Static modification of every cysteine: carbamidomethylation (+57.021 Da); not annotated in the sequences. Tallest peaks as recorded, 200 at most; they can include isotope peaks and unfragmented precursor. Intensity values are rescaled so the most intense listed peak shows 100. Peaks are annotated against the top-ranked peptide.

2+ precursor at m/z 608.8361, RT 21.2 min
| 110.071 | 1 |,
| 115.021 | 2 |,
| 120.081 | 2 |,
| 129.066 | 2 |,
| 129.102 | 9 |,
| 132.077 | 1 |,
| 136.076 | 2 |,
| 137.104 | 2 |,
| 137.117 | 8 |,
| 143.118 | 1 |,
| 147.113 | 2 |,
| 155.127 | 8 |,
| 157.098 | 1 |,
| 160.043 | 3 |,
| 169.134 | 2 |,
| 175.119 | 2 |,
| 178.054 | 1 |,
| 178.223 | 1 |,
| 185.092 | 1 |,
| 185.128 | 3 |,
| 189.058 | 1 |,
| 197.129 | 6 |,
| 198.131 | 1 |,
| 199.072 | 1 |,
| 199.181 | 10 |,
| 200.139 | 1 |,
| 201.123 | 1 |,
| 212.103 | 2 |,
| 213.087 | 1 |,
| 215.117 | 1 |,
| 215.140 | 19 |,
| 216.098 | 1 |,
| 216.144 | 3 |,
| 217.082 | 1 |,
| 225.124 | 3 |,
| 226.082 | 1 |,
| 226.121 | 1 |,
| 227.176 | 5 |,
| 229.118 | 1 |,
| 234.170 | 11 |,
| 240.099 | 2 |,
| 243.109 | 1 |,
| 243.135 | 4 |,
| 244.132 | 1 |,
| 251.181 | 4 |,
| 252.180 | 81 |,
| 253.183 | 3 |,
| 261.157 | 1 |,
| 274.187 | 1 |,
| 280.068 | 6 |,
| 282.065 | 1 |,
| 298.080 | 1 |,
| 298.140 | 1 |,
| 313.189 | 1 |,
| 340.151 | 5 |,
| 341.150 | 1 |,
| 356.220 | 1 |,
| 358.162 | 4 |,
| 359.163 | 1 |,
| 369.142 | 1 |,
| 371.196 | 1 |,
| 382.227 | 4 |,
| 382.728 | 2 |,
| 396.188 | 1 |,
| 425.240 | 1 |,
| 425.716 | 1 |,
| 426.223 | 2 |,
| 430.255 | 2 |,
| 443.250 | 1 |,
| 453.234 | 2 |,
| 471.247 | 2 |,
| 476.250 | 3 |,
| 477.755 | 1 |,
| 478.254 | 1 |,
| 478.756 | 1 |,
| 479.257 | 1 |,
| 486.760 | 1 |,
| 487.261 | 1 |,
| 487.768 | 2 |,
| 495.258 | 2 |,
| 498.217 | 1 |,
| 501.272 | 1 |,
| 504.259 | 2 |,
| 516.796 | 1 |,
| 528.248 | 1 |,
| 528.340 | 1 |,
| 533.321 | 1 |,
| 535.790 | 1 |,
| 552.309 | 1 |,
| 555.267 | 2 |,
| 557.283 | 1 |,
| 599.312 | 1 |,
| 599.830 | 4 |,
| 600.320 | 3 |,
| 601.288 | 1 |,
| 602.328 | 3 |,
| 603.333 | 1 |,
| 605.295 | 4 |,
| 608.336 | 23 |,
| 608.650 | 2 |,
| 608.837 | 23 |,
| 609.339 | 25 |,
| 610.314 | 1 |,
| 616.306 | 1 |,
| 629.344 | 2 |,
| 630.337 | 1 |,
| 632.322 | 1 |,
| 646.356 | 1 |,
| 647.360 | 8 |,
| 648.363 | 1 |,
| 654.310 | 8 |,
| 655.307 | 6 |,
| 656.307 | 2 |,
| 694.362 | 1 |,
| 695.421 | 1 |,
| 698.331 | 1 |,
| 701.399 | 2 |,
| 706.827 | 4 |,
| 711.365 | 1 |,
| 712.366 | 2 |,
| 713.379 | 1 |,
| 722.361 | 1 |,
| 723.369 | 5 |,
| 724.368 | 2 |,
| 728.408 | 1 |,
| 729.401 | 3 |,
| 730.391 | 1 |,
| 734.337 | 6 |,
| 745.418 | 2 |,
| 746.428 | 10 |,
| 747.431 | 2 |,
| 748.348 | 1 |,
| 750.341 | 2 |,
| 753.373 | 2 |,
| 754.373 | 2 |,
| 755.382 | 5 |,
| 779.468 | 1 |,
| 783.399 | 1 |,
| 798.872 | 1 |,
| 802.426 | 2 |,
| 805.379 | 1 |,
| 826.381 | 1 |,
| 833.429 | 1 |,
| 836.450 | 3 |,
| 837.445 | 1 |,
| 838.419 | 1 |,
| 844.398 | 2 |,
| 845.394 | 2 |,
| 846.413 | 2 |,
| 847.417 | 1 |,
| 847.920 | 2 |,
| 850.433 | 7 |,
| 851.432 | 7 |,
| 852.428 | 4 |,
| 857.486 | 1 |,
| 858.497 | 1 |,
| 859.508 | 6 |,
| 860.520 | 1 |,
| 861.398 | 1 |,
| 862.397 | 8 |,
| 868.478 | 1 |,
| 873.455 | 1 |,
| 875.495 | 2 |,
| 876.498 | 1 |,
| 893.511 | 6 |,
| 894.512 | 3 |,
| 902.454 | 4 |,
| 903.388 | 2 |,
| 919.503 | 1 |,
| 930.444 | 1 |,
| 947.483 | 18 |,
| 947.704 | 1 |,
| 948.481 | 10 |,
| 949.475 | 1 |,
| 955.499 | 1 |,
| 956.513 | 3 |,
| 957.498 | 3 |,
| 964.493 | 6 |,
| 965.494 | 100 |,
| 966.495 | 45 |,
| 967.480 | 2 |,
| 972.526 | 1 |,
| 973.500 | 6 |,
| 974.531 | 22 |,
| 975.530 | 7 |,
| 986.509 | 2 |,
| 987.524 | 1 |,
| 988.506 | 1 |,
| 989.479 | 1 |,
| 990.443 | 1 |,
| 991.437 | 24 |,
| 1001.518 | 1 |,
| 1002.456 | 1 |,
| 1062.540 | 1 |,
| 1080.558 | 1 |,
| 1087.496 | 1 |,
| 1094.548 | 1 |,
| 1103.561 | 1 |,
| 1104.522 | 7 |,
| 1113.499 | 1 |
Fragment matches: b8 (965.494), y2 (252.180), b8 M+1 (966.495), prec++ M+1 (609.339), prec++ (608.837), a2 (215.140), b8-H2O (947.483), y2-H2O (234.170), y6 (746.428), b8-H2O M+1 (948.481), y1-H2O (137.117), y5 (647.360), y1 (155.127), y7 (859.508), b3-H2O (340.151), b3 (358.162), prec-H2O++ (599.830), b2 (243.135), y2 M+1 (253.183), a2 M+1 (216.144), b2-H2O (225.124), prec-NH3++ (600.320), y6-NH3 (729.401), internal VNR[Label:13C(6)15N(4)]D (495.258), y6 M+1 (747.431), y5-H2O (629.344), b4 (471.247), b4-H2O (453.234), internal ID-CO (201.123), internal NR[Label:13C(6)15N(4)]D (396.188), y4 (533.321), y5-NH3 (630.337), y5 M+1 (648.363), internal ID (229.118), internal DP-CO (185.092), b9 (1062.540), internal DP (213.087), b5-H2O (552.309), a4 (443.250), b3 M+1 (359.163)
Proposed sequence: EIDLVNR[Label:13C(6)15N(4)]DPK[Label:13C(6)15N(2)]
P(correct): 0.99
Modified residues: a heavy SILAC label on R7 and a heavy SILAC label on K10; Formula: C39[13C]12H87N9[15N]6O18; Calculated mass: 1215.6578 Da; Precursor error: -0.1 ppm; Explained intensity: 52%; Backbone bonds with an ion: 7 of 9; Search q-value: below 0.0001; Measured neutral mass: 1215.658 Da; Order taken from the database: E1-I2, R7-D8

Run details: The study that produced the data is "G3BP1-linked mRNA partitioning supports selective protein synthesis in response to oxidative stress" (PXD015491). Source species: Homo sapiens. The study asks how the stress granule nucleator G3BP1 partitions mRNAs and proteins under arsenite-induced oxidative stress in prostate cancer PC-3 cells. For proteomics, APEX proximity labelling compared heavy SILAC cells expressing APEX-G3BP1 with light SILAC cells expressing empty APEX vector, with or without arsenite. Biotinylated proteins were pulled down with streptavidin and the light and heavy samples were mixed per run. The peptides come from proteins digested with trypsin. MS instrument: Orbitrap Fusion Lumos | fragmentation: HCD.